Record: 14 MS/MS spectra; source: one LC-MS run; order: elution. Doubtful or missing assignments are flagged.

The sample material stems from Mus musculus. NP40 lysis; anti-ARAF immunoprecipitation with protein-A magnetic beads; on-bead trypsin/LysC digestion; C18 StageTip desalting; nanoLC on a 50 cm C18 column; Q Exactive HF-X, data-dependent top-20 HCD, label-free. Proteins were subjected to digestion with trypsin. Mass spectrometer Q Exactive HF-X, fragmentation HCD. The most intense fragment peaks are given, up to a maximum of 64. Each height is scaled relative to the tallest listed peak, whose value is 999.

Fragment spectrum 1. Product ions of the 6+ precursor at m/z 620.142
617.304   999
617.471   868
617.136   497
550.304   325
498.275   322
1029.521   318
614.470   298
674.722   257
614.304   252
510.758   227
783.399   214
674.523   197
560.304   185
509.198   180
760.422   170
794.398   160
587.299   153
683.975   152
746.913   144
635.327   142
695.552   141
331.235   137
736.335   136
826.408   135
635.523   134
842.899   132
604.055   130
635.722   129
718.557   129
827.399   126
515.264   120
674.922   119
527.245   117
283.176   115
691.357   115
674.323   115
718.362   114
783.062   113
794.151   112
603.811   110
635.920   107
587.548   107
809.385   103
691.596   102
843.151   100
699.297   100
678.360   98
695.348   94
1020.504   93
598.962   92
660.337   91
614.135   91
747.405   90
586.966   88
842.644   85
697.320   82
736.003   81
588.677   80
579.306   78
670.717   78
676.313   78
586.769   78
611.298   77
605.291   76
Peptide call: EDGNKPGKEDGNKPGKEDGN(+0.98)GVHVVKPGDTVNDIAK
Probability: 0.35
Alternative assignments: EDGN(+0.98)KPGKEDGNKPGKEDGNGVHVVKPGDTVNDIAK - 0.35; EDGNKPGKEDGN(+0.98)KPGKEDGNGVHVVKPGDTVNDIAK - 0.10
Assignments (first sequence):
617.304   999 "precursor-NH3^6"
617.471   868 "precursor-NH3^6 13C"
617.136   497 "precursor-H2O^6"
550.304   325 "y16^3"
498.275   322 "y14^3"
1029.521   318 "y10"
614.470   298 "?"
674.722   257 "?"
614.304   252 "?"
510.758   227 "?"
783.399   214 "y23^3 13C"
674.523   197 "?"
560.304   185 "y5"
509.198   180 "?"
760.422   170 "y7"
794.398   160 "?"
587.299   153 "?"
683.975   152 "?"
746.913   144 "y14^2"
635.327   142 "?"
695.552   141 "?"
331.235   137 "y3"
736.335   136 "?"
826.408   135 "b8"
635.523   134 "?"
842.899   132 "?"
604.055   130 "?"
635.722   129 "?"
718.557   129 "?"
827.399   126 "?"
515.264   120 "y10^2"
674.922   119 "?"
527.245   117 "internal PGKED"
283.176   115 "internal KPG"
691.357   115 "?"
674.323   115 "?"
718.362   114 "?"
783.062   113 "y23^3"
794.151   112 "?"
603.811   110 "?"
635.920   107 "?"
587.548   107 "?"
809.385   103 "b8-NH3"
691.596   102 "?"
843.151   100 "?"
699.297   100 "?"
678.360   98 "?"
695.348   94 "?"
1020.504   93 "?"
598.962   92 "?"
660.337   91 "?"
614.135   91 "?"
747.405   90 "?"
586.966   88 "?"
842.644   85 "?"
697.320   82 "?"
736.003   81 "?"
588.677   80 "?"
579.306   78 "y11^2"
670.717   78 "?"
676.313   78 "b13-H2O^2"
586.769   78 "?"
611.298   77 "?"
605.291   76 "?"

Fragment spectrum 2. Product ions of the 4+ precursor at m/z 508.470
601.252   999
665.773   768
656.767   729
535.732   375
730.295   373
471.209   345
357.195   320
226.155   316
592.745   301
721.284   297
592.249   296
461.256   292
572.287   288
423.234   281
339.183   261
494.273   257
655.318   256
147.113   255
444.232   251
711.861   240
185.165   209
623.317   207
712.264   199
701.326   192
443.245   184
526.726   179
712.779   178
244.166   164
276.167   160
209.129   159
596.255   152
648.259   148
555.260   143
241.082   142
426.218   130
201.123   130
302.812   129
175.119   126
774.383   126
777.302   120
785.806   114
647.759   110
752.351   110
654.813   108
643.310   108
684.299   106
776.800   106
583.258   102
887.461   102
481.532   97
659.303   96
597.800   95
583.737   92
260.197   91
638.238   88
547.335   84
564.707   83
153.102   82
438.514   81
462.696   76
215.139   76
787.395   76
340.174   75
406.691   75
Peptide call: KPMSQEEMEFIQRGGPE with a calcium ion in place of two protons (+37.947 Da); the site is not settled
Probability: 0.90
Alternative assignments: none close
Assignments:
601.252   999 "y10^2"
665.773   768 "y11^2"
656.767   729 "y11-H2O^2"
535.732   375 "y9^2"
730.295   373 "y12^2"
471.209   345 "?"
357.195   320 "b3"
226.155   316 "b2"
592.745   301 "y10-NH3^2"
721.284   297 "y12-H2O^2"
592.249   296 "y10-H2O^2"
461.256   292 "?"
572.287   288 "b5"
423.234   281 "?"
339.183   261 "b3-H2O"
494.273   257 "?"
655.318   256 "?"
147.113   255 "?"
444.232   251 "b4"
711.861   240 "?"
185.165   209 "?"
623.317   207 "?"
712.264   199 "?"
701.326   192 "b6"
443.245   184 "?"
526.726   179 "y9-H2O^2"
712.779   178 "?"
244.166   164 "?"
276.167   160 "?"
209.129   159 "b2-NH3"
596.255   152 "b15^3"
648.259   148 "?"
555.260   143 "b5-NH3"
241.082   142 "?"
426.218   130 "b4-H2O"
201.123   130 "?"
302.812   129 "?"
175.119   126 "?"
774.383   126 "?"
777.302   120 "?"
785.806   114 "y13-NH3^2"
647.759   110 "?"
752.351   110 "?"
654.813   108 "?"
643.310   108 "y6"
684.299   106 "b6-NH3"
776.800   106 "?"
583.258   102 "?"
887.461   102 "?"
481.532   97 "?"
659.303   96 "?"
597.800   95 "?"
583.737   92 "?"
260.197   91 "?"
638.238   88 "b10^2"
547.335   84 "?"
564.707   83 "b9^2"
153.102   82 "?"
438.514   81 "?"
462.696   76 "?"
215.139   76 "?"
787.395   76 "?"
340.174   75 "?"
406.691   75 "?"

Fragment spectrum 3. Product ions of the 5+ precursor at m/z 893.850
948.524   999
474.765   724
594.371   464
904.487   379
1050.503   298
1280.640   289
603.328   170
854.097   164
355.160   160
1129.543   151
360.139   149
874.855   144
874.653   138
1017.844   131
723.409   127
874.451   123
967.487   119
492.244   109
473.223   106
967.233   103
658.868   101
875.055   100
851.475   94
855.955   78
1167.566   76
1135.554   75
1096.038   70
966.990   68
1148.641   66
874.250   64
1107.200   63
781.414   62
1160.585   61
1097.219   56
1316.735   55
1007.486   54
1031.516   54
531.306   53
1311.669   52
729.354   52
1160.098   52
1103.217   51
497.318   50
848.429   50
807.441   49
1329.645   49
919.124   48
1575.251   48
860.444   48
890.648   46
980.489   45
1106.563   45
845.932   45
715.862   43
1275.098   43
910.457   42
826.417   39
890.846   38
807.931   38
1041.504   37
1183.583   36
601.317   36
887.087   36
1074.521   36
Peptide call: TEELKPQVEEKHLEELEEKS(+79.97)ATPPPAEPASLPQEPPKPR
Probability: 0.50
Alternative assignments: TEELKPQVEEKHLEELEEKSAT(+79.97)PPPAEPASLPQEPPKPR - 0.40
Assignments (first sequence):
948.524   999 "y8"
474.765   724 "y8^2"
594.371   464 "y5"
904.487   379 "y17^2"
1050.503   298 "b27^3"
1280.640   289 "b22-H3PO4^2"
603.328   170 "y17^3"
854.097   164 "?"
355.160   160 "internal PQE"
1129.543   151 "?"
360.139   149 "b3"
874.855   144 "precursor-H3PO4^5 13C3"
874.653   138 "precursor-H3PO4^5 13C2"
1017.844   131 "?"
723.409   127 "y6"
874.451   123 "precursor-H3PO4^5 13C"
967.487   119 "b16^2 13C"
492.244   109 "internal PPPAE"
473.223   106 "b4"
967.233   103 "?"
658.868   101 "y12^2"
875.055   100 "?"
851.475   94 "y7"
855.955   78 "y16^2"
1167.566   76 "?"
1135.554   75 "b30^3"
1096.038   70 "b18^2"
966.990   68 "b16^2"
1148.641   66 "y10"
874.250   64 "precursor-H3PO4^5"
1107.200   63 "?"
781.414   62 "b13^2"
1160.585   61 "?"
1097.219   56 "?"
1316.735   55 "y12"
1007.486   54 "b26^3"
1031.516   54 "b17^2"
531.306   53 "y9^2"
1311.669   52 "b11"
729.354   52 "?"
1160.098   52 "b19^2"
1103.217   51 "?"
497.318   50 "y4"
848.429   50 "?"
807.441   49 "y15^2"
1329.645   49 "b22^2"
919.124   48 "?"
1575.251   48 "b27^2"
860.444   48 "?"
890.648   46 "?"
980.489   45 "?"
1106.563   45 "?"
845.932   45 "b14^2"
715.862   43 "b12-H2O^2"
1275.098   43 "?"
910.457   42 "b15^2"
826.417   39 "b7"
890.846   38 "?"
807.931   38 "?"
1041.504   37 "?"
1183.583   36 "b10"
601.317   36 "b5"
887.087   36 "?"
1074.521   36 "?"

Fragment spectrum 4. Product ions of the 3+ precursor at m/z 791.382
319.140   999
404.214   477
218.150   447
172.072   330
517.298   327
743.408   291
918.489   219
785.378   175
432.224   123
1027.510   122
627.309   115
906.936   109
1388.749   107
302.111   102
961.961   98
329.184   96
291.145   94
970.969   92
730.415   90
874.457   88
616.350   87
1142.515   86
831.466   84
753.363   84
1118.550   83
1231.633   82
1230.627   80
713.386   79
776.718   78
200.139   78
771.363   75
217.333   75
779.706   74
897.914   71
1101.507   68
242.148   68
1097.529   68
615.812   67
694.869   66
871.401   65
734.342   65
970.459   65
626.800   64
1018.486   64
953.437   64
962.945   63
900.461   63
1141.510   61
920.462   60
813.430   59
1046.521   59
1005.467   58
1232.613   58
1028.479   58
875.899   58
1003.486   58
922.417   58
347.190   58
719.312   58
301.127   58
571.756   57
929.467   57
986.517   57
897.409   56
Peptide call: NGFIQSLKDDPSQSTNVLGEAK with an aluminium ion in place of three protons (+23.958 Da) (unlocalised)
Probability: 0.90
Alternative assignments: none close
Assignments:
319.140   999 "b3"
404.214   477 "y4"
218.150   447 "y2"
172.072   330 "b2"
517.298   327 "y5"
743.408   291 "?"
918.489   219 "y9"
785.378   175 "precursor-H2O^3"
432.224   123 "b4"
1027.510   122 "y19^2"
627.309   115 "?"
906.936   109 "y17^2"
1388.749   107 "?"
302.111   102 "b3-NH3"
961.961   98 "y18-H2O^2"
329.184   96 "y3-H2O"
291.145   94 "a3"
970.969   92 "y18^2"
730.415   90 "y7"
874.457   88 "?"
616.350   87 "?"
1142.515   86 "b10"
831.466   84 "y8"
753.363   84 "y21^3"
1118.550   83 "?"
1231.633   82 "y12 13C"
1230.627   80 "y12"
713.386   79 "y7-NH3"
776.718   78 "?"
200.139   78 "y2-H2O"
771.363   75 "?"
217.333   75 "?"
779.706   74 "?"
897.914   71 "y17-H2O^2"
1101.507   68 "?"
242.148   68 "internal IQ"
1097.529   68 "?"
615.812   67 "y12^2"
694.869   66 "?"
871.401   65 "?"
734.342   65 "?"
970.459   65 "?"
626.800   64 "?"
1018.486   64 "y19-H2O^2"
953.437   64 "?"
962.945   63 "?"
900.461   63 "y9-H2O"
1141.510   61 "?"
920.462   60 "?"
813.430   59 "?"
1046.521   59 "?"
1005.467   58 "?"
1232.613   58 "?"
1028.479   58 "?"
875.899   58 "?"
1003.486   58 "?"
922.417   58 "?"
347.190   58 "y3"
719.312   58 "b13-NH3^2"
301.127   58 "b3-H2O"
571.756   57 "b10^2"
929.467   57 "?"
986.517   57 "?"
897.409   56 "?"

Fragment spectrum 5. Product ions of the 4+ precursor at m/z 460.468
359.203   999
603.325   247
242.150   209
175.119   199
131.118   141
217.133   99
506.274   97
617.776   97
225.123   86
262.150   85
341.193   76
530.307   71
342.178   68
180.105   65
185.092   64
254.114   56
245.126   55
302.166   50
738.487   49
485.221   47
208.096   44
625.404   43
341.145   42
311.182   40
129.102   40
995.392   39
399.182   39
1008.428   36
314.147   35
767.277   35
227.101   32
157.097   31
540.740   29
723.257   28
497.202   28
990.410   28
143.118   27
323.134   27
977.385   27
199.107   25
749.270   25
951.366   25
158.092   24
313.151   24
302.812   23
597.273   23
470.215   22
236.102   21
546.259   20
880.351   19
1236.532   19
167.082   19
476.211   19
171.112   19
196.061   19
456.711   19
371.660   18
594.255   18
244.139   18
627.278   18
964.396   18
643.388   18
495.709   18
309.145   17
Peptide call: LQPSSSPETGLDPFPSR, carrying an aluminium ion in place of three protons (+23.958 Da) at an undetermined site
Probability: 0.40
Alternative assignments: none close
Assignments:
359.203   999 "y3"
603.325   247 "y5"
242.150   209 "b2"
175.119   199 "y1"
131.118   141 "?"
217.133   99 "?"
506.274   97 "y4"
617.776   97 "?"
225.123   86 "b2-NH3"
262.150   85 "y2"
341.193   76 "y3-H2O"
530.307   71 "?"
342.178   68 "y3-NH3"
180.105   65 "y3^2"
185.092   64 "internal PS"
254.114   56 "?"
245.126   55 "y2-NH3"
302.166   50 "y5^2"
738.487   49 "?"
485.221   47 "?"
208.096   44 "?"
625.404   43 "?"
341.145   42 "?"
311.182   40 "?"
129.102   40 "?"
995.392   39 "?"
399.182   39 "?"
1008.428   36 "b10"
314.147   35 "?"
767.277   35 "?"
227.101   32 "?"
157.097   31 "internal PS-CO"
540.740   29 "?"
723.257   28 "?"
497.202   28 "?"
990.410   28 "b10-H2O"
143.118   27 "internal GL-CO"
323.134   27 "?"
977.385   27 "?"
199.107   25 "?"
749.270   25 "?"
951.366   25 "?"
158.092   24 "y1-NH3"
313.151   24 "internal QPS"
302.812   23 "?"
597.273   23 "?"
470.215   22 "?"
236.102   21 "?"
546.259   20 "?"
880.351   19 "?"
1236.532   19 "b12"
167.082   19 "internal PS-H2O"
476.211   19 "?"
171.112   19 "internal GL"
196.061   19 "?"
456.711   19 "?"
371.660   18 "?"
594.255   18 "?"
244.139   18 "y2-H2O"
627.278   18 "?"
964.396   18 "?"
643.388   18 "?"
495.709   18 "?"
309.145   17 "?"

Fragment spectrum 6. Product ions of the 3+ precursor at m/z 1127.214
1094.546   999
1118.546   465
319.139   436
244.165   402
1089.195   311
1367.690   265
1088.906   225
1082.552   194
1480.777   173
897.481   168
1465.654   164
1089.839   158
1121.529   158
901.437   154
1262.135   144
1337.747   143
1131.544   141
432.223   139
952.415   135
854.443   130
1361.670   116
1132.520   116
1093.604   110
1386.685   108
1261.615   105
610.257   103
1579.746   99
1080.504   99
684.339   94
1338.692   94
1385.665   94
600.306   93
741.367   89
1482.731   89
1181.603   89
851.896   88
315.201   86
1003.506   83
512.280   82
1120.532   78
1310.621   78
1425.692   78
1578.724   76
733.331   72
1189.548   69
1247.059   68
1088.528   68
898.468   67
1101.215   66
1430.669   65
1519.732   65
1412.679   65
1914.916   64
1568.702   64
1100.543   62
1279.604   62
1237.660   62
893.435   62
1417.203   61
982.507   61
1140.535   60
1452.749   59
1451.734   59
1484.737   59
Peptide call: NGFIQSLKDDPSQSANVLGEAQKLNDS(+79.97)QAPK
Probability: 0.98
Alternative assignments: none close
Mods: phosphorylation on S27 | Elemental formula: C140H228N41O54P | Bonds covered: 16 of 30 | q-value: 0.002
Assignments:
1094.546   999 "precursor-H3PO4^3"
1118.546   465 "b10"
319.139   436 "b3"
244.165   402 "y2"
1089.195   311 "y30^3"
1367.690   265 "y13-H3PO4"
1088.906   225 "?"
1082.552   194 "y21-H3PO4^2"
1480.777   173 "y14-H3PO4"
897.481   168 "?"
1465.654   164 "y13"
1089.839   158 "?"
1121.529   158 "precursor-NH3^3"
901.437   154 "b17^2"
1262.135   144 "b24-H2O^2"
1337.747   143 "?"
1131.544   141 "y21^2"
432.223   139 "b4"
952.415   135 "y8"
854.443   130 "y8-H3PO4"
1361.670   116 "y26-H3PO4^2"
1132.520   116 "?"
1093.604   110 "?"
1386.685   108 "?"
1261.615   105 "y11-H2O"
610.257   103 "y5"
1579.746   99 "?"
1080.504   99 "y9"
684.339   94 "y13-H3PO4^2"
1338.692   94 "?"
1385.665   94 "b26^2"
600.306   93 "?"
741.367   89 "y7-H3PO4"
1482.731   89 "?"
1181.603   89 "?"
851.896   88 "b16^2"
315.201   86 "y3"
1003.506   83 "b9"
512.280   82 "y5-H3PO4"
1120.532   78 "?"
1310.621   78 "y24^2"
1425.692   78 "y27-H3PO4^2"
1578.724   76 "y14"
733.331   72 "y13^2"
1189.548   69 "?"
1247.059   68 "?"
1088.528   68 "?"
898.468   67 "?"
1101.215   66 "?"
1430.669   65 "b13"
1519.732   65 "b29-H3PO4^2"
1412.679   65 "b13-H2O"
1914.916   64 "?"
1568.702   64 "b29^2"
1100.543   62 "b10-H2O"
1279.604   62 "y11"
1237.660   62 "?"
893.435   62 "?"
1417.203   61 "?"
982.507   61 "?"
1140.535   60 "?"
1452.749   59 "?"
1451.734   59 "?"
1484.737   59 "?"

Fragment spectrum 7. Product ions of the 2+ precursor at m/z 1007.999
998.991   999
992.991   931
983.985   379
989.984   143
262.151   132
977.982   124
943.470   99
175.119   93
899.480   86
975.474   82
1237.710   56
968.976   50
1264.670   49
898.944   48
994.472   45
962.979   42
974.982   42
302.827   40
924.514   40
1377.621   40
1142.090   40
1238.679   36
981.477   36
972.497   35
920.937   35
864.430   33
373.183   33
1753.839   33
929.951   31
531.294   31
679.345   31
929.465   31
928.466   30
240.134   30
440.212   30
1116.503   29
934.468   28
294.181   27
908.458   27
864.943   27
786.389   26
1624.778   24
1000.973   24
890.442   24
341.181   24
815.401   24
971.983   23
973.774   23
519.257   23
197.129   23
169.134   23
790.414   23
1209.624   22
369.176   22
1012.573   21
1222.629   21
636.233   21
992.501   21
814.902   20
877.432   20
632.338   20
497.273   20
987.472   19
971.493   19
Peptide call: no confident match

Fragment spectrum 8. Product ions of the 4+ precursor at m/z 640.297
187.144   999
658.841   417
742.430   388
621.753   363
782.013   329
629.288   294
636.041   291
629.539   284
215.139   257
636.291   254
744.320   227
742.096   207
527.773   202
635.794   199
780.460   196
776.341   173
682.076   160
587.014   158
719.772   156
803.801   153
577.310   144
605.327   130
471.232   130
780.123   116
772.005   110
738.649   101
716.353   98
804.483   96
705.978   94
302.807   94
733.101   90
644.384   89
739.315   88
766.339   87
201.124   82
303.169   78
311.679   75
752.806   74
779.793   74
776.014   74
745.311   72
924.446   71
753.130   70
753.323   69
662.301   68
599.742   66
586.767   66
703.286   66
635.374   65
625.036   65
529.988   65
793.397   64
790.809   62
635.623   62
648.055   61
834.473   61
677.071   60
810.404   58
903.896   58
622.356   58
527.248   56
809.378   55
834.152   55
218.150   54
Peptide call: not identified

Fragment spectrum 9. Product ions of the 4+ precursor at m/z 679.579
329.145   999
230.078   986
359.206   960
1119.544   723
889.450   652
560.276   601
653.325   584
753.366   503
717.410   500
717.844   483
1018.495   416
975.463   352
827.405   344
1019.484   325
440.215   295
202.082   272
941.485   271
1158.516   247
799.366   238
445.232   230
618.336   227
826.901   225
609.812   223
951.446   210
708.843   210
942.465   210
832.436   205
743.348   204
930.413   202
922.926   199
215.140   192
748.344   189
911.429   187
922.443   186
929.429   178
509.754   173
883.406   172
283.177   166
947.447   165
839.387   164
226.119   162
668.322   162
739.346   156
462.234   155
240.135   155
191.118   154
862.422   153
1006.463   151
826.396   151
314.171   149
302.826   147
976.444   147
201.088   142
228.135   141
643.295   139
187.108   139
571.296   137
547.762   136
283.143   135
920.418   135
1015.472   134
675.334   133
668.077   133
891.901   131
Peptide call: no confident match

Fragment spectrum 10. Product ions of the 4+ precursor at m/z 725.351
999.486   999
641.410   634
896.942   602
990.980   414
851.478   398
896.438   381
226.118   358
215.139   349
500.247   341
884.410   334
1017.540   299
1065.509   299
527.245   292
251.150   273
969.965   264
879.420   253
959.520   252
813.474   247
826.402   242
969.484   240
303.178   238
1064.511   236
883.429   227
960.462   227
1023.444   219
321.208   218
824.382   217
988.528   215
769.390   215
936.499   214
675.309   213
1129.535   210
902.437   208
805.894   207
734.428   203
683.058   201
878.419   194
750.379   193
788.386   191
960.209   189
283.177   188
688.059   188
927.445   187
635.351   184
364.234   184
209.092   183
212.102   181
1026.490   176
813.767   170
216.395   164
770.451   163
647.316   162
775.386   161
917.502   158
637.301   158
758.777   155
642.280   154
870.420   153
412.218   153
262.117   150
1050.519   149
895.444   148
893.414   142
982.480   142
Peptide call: unknown

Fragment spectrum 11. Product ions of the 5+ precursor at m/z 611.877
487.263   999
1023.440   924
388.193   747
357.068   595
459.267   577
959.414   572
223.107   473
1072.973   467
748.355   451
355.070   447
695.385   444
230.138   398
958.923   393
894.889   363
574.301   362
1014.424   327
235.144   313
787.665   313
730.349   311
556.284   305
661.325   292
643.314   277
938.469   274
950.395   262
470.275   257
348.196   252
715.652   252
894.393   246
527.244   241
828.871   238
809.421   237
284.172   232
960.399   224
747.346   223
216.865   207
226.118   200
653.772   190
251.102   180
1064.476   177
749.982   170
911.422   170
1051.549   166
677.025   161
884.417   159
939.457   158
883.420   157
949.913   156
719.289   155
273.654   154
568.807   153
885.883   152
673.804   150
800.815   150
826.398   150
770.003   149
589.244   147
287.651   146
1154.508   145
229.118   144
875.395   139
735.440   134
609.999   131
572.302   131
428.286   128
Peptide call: SRSGVSSSYVEEMYFAWLENPQSVHK, carrying a calcium ion in place of two protons (+37.947 Da) at an undetermined site
Probability: 0.90
Alternative assignments: none close
Assignments:
487.263   999 "b5"
1023.440   924 "y16^2"
388.193   747 "b4"
357.068   595 "?"
459.267   577 "a5"
959.414   572 "?"
223.107   473 "internal SY-CO"
1072.973   467 "y17^2"
748.355   451 "b8"
355.070   447 "?"
695.385   444 "y6"
230.138   398 "?"
958.923   393 "?"
894.889   363 "?"
574.301   362 "b6"
1014.424   327 "y16-H2O^2"
235.144   313 "?"
787.665   313 "?"
730.349   311 "b8-H2O"
556.284   305 "b6-H2O"
661.325   292 "b7"
643.314   277 "b7-H2O"
938.469   274 "y8"
950.395   262 "?"
470.275   257 "y4"
348.196   252 "y6^2"
715.652   252 "y17^3"
894.393   246 "b9-NH3"
527.244   241 "?"
828.871   238 "?"
809.421   237 "y7"
284.172   232 "y2"
960.399   224 "?"
747.346   223 "?"
216.865   207 "?"
226.118   200 "internal PQ"
653.772   190 "b12^2"
251.102   180 "internal SY"
1064.476   177 "?"
749.982   170 "?"
911.422   170 "b9"
1051.549   166 "y9"
677.025   161 "?"
884.417   159 "?"
939.457   158 "?"
883.420   157 "?"
949.913   156 "?"
719.289   155 "b13^2"
273.654   154 "?"
568.807   153 "?"
885.883   152 "?"
673.804   150 "?"
800.815   150 "b14^2"
826.398   150 "?"
770.003   149 "y18^3"
589.244   147 "b11^2"
287.651   146 "b6^2"
1154.508   145 "y18^2"
229.118   144 "?"
875.395   139 "?"
735.440   134 "?"
609.999   131 "?"
572.302   131 "?"
428.286   128 "?"

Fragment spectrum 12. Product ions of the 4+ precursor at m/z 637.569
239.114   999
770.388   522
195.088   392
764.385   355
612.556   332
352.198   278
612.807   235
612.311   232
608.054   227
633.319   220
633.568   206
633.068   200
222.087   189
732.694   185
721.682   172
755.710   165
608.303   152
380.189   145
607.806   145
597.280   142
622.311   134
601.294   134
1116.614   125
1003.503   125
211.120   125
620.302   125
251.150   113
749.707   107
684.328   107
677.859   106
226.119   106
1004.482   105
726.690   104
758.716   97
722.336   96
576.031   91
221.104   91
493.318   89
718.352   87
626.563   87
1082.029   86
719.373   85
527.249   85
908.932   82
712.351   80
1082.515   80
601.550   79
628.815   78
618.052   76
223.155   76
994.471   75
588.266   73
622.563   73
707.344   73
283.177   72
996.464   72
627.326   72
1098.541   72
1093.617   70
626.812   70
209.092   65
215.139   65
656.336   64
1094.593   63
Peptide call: THLTELQRFLDTAFDLDAFKK with a calcium ion in place of two protons (+37.947 Da) (unlocalised)
Probability: 0.40
Alternative assignments: none close
Assignments:
239.114   999 "b2"
770.388   522 "y19^3"
195.088   392 "?"
764.385   355 "?"
612.556   332 "y20^4 13C"
352.198   278 "b3"
612.807   235 "y20^4 13C2"
612.311   232 "y20^4"
608.054   227 "?"
633.319   220 "precursor-NH3^4"
633.568   206 "precursor-NH3^4 13C"
633.068   200 "precursor-H2O^4"
222.087   189 "?"
732.694   185 "y18^3"
721.682   172 "?"
755.710   165 "?"
608.303   152 "?"
380.189   145 "y6^2"
607.806   145 "?"
597.280   142 "y10^2"
622.311   134 "?"
601.294   134 "?"
1116.614   125 "?"
1003.503   125 "?"
211.120   125 "a2"
620.302   125 "?"
251.150   113 "?"
749.707   107 "?"
684.328   107 "?"
677.859   106 "b11^2"
226.119   106 "?"
1004.482   105 "?"
726.690   104 "?"
758.716   97 "?"
722.336   96 "?"
576.031   91 "?"
221.104   91 "b2-H2O"
493.318   89 "y4"
718.352   87 "?"
626.563   87 "?"
1082.029   86 "?"
719.373   85 "b12-H2O^2"
527.249   85 "?"
908.932   82 "?"
712.351   80 "?"
1082.515   80 "?"
601.550   79 "?"
628.815   78 "?"
618.052   76 "?"
223.155   76 "?"
994.471   75 "?"
588.266   73 "?"
622.563   73 "?"
707.344   73 "?"
283.177   72 "?"
996.464   72 "?"
627.326   72 "?"
1098.541   72 "y18^2"
1093.617   70 "?"
626.812   70 "?"
209.092   65 "?"
215.139   65 "?"
656.336   64 "?"
1094.593   63 "?"

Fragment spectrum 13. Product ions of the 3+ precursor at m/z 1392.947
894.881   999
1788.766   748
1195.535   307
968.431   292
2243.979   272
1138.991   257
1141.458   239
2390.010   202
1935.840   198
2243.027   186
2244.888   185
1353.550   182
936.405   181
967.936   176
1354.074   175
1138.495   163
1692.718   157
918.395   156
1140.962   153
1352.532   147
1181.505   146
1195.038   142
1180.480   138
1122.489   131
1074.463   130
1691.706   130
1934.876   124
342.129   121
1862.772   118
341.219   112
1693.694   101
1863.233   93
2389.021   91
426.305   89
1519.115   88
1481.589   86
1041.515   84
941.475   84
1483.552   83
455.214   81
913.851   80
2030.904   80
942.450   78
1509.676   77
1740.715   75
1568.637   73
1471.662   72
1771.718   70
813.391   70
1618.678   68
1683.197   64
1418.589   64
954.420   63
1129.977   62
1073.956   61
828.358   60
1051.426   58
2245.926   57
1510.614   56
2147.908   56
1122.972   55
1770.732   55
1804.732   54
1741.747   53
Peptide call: LGLGIDEDEVTAEEPSAAVPDEIPPLEGDEDASRMEEVD, carrying a potassium ion in place of a proton (+37.956 Da) at an undetermined site
Probability: 0.40
Alternative assignments: none close
Assignments:
894.881   999 "y16^2"
1788.766   748 "y16"
1195.535   307 "?"
968.431   292 "?"
2243.979   272 "?"
1138.991   257 "?"
1141.458   239 "?"
2390.010   202 "?"
1935.840   198 "?"
2243.027   186 "?"
2244.888   185 "?"
1353.550   182 "?"
936.405   181 "y8"
967.936   176 "?"
1354.074   175 "?"
1138.495   163 "?"
1692.718   157 "y15 13C"
918.395   156 "y8-H2O"
1140.962   153 "?"
1352.532   147 "y12"
1181.505   146 "?"
1195.038   142 "?"
1180.480   138 "y10"
1122.489   131 "?"
1074.463   130 "?"
1691.706   130 "y15"
1934.876   124 "b19"
342.129   121 "internal PDE"
1862.772   118 "?"
341.219   112 "b4"
1693.694   101 "b16"
1863.233   93 "?"
2389.021   91 "?"
426.305   89 "?"
1519.115   88 "?"
1481.589   86 "y13"
1041.515   84 "b10"
941.475   84 "?"
1483.552   83 "?"
455.214   81 "internal PDEI"
913.851   80 "?"
2030.904   80 "y18"
942.450   78 "b9"
1509.676   77 "?"
1740.715   75 "?"
1568.637   73 "y29^2"
1471.662   72 "?"
1771.718   70 "y16-NH3"
813.391   70 "b8"
1618.678   68 "?"
1683.197   64 "?"
1418.589   64 "?"
954.420   63 "?"
1129.977   62 "?"
1073.956   61 "?"
828.358   60 "?"
1051.426   58 "y9"
2245.926   57 "?"
1510.614   56 "?"
2147.908   56 "?"
1122.972   55 "?"
1770.732   55 "y16-H2O"
1804.732   54 "y33^2"
1741.747   53 "?"

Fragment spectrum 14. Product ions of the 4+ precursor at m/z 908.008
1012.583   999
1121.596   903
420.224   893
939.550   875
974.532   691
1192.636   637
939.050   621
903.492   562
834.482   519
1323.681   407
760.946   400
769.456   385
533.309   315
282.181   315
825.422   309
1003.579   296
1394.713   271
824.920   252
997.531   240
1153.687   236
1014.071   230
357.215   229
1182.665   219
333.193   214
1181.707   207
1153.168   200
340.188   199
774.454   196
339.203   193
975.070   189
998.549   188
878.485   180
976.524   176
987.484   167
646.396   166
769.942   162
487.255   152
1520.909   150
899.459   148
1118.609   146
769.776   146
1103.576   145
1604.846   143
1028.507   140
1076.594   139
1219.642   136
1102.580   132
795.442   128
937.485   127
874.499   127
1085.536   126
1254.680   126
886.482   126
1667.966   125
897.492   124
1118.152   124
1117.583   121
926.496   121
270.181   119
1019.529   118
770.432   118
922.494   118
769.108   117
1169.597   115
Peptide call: LGVSPPPGAVLVLHSLPLEFPLAMAFAEQLLSWK at M+1
Probability: 0.99
Alternative assignments: none close
Mods: none | Elemental formula: C174H271N39O43S | Bonds covered: 18 of 33 | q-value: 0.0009
Assignments:
1012.583   999 "b20^2"
1121.596   903 "y9"
420.224   893 "y3"
939.550   875 "b19^2 13C"
974.532   691 "y8"
1192.636   637 "y10"
939.050   621 "b19^2"
903.492   562 "y7"
834.482   519 "?"
1323.681   407 "y11"
760.946   400 "?"
769.456   385 "b16^2"
533.309   315 "y4"
282.181   315 "internal PLA"
825.422   309 "?"
1003.579   296 "b20-H2O^2"
1394.713   271 "y12"
824.920   252 "?"
997.531   240 "y17^2"
1153.687   236 "?"
1014.071   230 "?"
357.215   229 "b4"
1182.665   219 "?"
333.193   214 "y2"
1181.707   207 "?"
1153.168   200 "b23^2"
340.188   199 "internal PLE"
774.454   196 "y6"
339.203   193 "b4-H2O"
975.070   189 "?"
998.549   188 "?"
878.485   180 "?"
976.524   176 "?"
987.484   167 "?"
646.396   166 "y5"
769.942   162 "?"
487.255   152 "internal PLEF"
1520.909   150 "?"
899.459   148 "?"
1118.609   146 "?"
769.776   146 "?"
1103.576   145 "y9-H2O"
1604.846   143 "y14"
1028.507   140 "?"
1076.594   139 "?"
1219.642   136 "?"
1102.580   132 "y19^2"
795.442   128 "?"
937.485   127 "?"
874.499   127 "?"
1085.536   126 "?"
1254.680   126 "?"
886.482   126 "?"
1667.966   125 "?"
897.492   124 "?"
1118.152   124 "?"
1117.583   121 "?"
926.496   121 "?"
270.181   119 "b3"
1019.529   118 "?"
770.432   118 "?"
922.494   118 "?"
769.108   117 "?"
1169.597   115 "?"